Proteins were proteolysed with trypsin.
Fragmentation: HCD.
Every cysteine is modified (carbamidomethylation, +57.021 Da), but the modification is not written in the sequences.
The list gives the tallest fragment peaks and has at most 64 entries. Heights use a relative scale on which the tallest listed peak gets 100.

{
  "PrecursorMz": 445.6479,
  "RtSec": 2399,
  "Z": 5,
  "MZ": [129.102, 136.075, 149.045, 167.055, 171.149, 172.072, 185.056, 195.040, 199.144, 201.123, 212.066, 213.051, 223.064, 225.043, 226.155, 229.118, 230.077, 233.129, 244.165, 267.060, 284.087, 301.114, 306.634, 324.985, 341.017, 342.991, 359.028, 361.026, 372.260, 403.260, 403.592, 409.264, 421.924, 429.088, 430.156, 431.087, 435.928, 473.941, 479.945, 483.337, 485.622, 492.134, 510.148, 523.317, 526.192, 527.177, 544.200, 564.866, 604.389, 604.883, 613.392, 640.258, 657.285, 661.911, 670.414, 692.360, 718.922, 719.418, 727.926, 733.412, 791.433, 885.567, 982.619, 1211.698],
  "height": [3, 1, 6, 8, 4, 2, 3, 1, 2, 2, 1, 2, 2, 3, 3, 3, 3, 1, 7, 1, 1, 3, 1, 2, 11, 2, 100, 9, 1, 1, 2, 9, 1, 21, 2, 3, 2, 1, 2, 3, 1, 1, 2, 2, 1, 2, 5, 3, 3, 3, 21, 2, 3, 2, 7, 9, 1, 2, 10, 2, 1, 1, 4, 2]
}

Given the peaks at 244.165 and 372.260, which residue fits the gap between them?
A difference of 128.095 is observed; it matches lysine (K), residue mass 128.095.

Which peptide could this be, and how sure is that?
NGEENIIDNPYLRPVKKPK (0.99)

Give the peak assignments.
[(129.102, "y(1)-H2O"), (136.075, "Imm-Y"), (172.072, "b(2)"), (226.155, "y(2)-H2O"), (244.165, "y(2)"), (284.087, "b(3)-NH3"), (301.114, "b(3)"), (372.260, "y(3)"), (409.264, "y(10)+++"), (430.156, "b(4)"), (483.337, "y(8)++"), (485.622, "y(12)+++"), (523.317, "y(13)+++"), (526.192, "b(5)-H2O"), (527.177, "b(5)-NH3"), (544.200, "b(5)"), (564.866, "y(9)++"), (604.883, "y(10)-NH3++"), (613.392, "y(10)++"), (640.258, "b(6)-NH3"), (657.285, "b(6)"), (670.414, "y(11)++"), (718.922, "y(12)-H2O++"), (719.418, "y(12)-NH3++"), (727.926, "y(12)++")]

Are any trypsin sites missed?
Yes; the enzyme missed 1, after K16.

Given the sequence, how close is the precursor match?
Using the theoretical m/z of 445.6475, one obtains an error of +0.9 ppm.

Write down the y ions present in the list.
y2, y3, y8, y9, y10, y11, y12 and y13.

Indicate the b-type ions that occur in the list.
b2, b3, b4, b5 and b6.